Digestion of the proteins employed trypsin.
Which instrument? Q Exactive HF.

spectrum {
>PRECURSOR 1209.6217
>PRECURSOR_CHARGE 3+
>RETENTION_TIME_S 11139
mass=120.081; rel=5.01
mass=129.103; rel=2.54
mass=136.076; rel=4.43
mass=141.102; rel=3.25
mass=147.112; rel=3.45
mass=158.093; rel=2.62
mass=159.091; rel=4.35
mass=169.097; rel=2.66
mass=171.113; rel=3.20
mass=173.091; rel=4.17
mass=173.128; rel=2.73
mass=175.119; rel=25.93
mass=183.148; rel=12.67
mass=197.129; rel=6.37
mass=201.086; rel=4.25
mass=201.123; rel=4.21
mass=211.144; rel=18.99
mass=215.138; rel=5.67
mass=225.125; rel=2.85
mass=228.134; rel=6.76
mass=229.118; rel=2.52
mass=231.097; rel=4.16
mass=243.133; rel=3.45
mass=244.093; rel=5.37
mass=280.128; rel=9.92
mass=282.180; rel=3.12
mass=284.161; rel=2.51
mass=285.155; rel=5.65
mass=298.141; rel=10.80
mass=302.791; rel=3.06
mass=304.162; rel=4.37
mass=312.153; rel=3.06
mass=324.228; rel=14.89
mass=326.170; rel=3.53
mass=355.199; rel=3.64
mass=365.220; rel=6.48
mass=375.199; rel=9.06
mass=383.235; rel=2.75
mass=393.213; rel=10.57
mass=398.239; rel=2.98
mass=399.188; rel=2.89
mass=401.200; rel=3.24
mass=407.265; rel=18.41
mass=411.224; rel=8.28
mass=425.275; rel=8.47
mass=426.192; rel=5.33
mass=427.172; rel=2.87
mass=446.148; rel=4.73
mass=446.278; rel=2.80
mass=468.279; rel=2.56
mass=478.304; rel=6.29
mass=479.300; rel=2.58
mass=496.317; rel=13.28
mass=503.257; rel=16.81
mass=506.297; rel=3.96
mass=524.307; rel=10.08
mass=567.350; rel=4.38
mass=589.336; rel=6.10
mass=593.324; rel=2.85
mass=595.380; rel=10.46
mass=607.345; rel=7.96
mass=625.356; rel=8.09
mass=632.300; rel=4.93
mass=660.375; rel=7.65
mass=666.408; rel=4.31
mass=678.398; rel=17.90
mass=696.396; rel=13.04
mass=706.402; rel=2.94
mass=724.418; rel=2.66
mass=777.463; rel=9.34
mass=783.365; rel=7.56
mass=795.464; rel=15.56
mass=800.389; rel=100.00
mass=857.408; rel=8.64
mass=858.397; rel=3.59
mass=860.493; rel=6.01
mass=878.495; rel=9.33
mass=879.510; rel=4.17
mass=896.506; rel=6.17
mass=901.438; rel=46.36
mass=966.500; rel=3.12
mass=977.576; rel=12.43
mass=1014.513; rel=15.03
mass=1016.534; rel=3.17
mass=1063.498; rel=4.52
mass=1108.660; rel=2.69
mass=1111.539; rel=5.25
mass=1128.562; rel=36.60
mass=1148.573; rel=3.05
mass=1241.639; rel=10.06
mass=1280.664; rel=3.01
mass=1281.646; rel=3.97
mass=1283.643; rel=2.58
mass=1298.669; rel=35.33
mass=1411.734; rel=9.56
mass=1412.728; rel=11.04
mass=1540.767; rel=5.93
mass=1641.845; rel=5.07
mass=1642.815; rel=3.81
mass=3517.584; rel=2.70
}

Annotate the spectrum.
175.12 [y1 +R], 304.16 [y2 +E], 375.20 [y3 +A], 503.26 [y4 +Q], 632.30 [y5 +E], 800.39 [y7 +PA], 901.44 [y8 +T], 1014.51 [y9 +L], 1128.56 [y10 +N], 1241.64 [y11 +I], 1298.67 [y12 +G], 1641.85 [y15 +TEL], 201.09 [b2 +EA], 298.14 [b3 +P], 411.22 [b4 +L], 524.31 [b5 +L], 625.36 [b6 +T], 696.40 [b7 +A], 795.46 [b8 +V], 896.51 [b9 +T], 1108.66 [b11 +VL], 158.09 [y1-NH3], 783.37 [y7-NH3], 1111.54 [y10-NH3], 1280.66 [y12-H2O], 1281.65 [y12-NH3], 280.13 [b3-H2O], 393.21 [b4-H2O], 506.30 [b5-H2O], 607.35 [b6-H2O], 878.50 [b9-H2O], 977.58 [b10-H2O], 173.09 [a2], 496.32 [a5], 141.10 [internal AP-CO], 169.10 [internal AP], 171.11 [internal AV], 173.13 [internal VT-CO], 183.15 [internal PL-CO], 197.13 [internal LT-H2O], 201.12 [internal VT], 211.14 [internal PL], 215.14 [internal LT], 225.13 [internal EL-H2O], 228.13 [internal IN], 229.12 [internal DL], 231.10 [internal TE], 243.13 [internal EL], 244.09 [internal DQ], 282.18 [internal APL], 285.16 [internal GIN], 324.23 [internal PLL], 398.24 [internal LGIN], 399.19 [internal TPAE], 401.20 [internal TELG], 425.28 [internal PLLT], 446.15 [internal DQSD], 595.38 [internal PLLTAV]

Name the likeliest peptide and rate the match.
EAPLLTAVTVLTSMDQSDLTELGINLTPAEQAER
Conf.: almost certain

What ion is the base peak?
At m/z 800.389 the ion is y7, which denotes the last 7 residues (PAEQAER), charge 1+.

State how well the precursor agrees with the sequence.
Calculated m/z 1209.6205 implies an error of +1.0 ppm.